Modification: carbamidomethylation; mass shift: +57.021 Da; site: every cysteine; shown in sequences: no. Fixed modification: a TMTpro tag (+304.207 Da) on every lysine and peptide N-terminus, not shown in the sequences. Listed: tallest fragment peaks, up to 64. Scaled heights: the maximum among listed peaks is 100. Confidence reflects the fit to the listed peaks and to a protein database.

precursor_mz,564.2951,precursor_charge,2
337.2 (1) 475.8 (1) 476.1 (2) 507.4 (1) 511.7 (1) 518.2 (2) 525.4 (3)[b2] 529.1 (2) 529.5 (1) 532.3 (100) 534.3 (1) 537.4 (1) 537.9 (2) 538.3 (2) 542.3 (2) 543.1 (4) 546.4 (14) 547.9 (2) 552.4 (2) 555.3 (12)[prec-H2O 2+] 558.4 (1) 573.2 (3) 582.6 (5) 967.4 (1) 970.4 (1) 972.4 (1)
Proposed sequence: GYPPSM[Oxidation]R
Probability correct: 60%
Precursor neutral mass: 1126.576 Da

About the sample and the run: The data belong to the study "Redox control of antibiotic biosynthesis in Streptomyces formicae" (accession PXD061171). Taxonomy: Streptomyces formicae. Digestion was done with trypsin. Fragmentation: CID; instrument: Orbitrap Eclipse. MS2 resolution: low (0.5 m/z tolerance).